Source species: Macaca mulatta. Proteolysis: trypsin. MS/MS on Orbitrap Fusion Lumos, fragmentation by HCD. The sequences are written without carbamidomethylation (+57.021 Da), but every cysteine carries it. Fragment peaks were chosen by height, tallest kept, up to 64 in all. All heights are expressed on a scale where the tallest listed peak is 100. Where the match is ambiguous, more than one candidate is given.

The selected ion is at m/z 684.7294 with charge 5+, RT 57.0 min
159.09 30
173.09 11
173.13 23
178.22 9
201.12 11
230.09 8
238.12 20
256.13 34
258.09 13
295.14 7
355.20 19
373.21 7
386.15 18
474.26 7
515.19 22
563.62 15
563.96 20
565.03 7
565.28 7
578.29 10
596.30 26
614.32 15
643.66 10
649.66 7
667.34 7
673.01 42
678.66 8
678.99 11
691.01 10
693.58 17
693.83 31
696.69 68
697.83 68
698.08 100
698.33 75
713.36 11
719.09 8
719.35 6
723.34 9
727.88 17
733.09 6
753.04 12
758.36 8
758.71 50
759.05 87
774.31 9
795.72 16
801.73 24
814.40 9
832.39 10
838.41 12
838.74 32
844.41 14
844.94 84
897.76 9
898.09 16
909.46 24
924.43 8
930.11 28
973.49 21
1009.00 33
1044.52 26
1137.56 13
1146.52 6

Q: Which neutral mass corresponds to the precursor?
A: Applying (m/z − 1.00728) × 5 yields 3418.611 Da.

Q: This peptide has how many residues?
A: 30 residues.

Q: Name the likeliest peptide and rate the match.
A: ATTVTGTPCQEWAAQEPHSHRIFTPETNPR
Posterior probability: 99%

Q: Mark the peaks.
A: 159.09 [Imm-W], 173.09 [b2+], 173.13 [internal-TV-CO], 201.12 [internal-TV], 230.09 [internal-PC-CO], 256.13 [b3-H2O+], 258.09 [internal-PC], 355.20 [b4-H2O+], 373.21 [b4+], 386.15 [internal-PCQ], 474.26 [b5+], 515.19 [internal-PCQE], 563.62 [y14+++], 563.96 [y14+++ iso1], 614.32 [b7-H2O+], 673.01 [y17+++], 696.69 [y18+++], 713.36 [y6+], 727.88 [y12++], 758.71 [y19+++], 759.05 [y19+++ iso1], 801.73 [y20+++], 814.40 [y7+], 844.41 [y21+++], 844.94 [y14++], 897.76 [y22+++], 898.09 [y22+++ iso1], 909.46 [y15++], 930.11 [y23+++], 973.49 [y16++], 1009.00 [y17++], 1044.52 [y18++], 1137.56 [y19++], 1146.52 [b11+]

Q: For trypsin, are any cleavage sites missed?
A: Uncut after R21; total 1.

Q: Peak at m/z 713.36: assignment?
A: m/z 713.36 is due to y6+, that is, the last 6 residues (PETNPR), charge 1+.

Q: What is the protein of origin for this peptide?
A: Plasminogen (PLG, P12545), residues 494 to 523.

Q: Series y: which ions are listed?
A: y6, y7, y12, y14, y15, y16, y17, y18, y19, y20, y21, y22 and y23.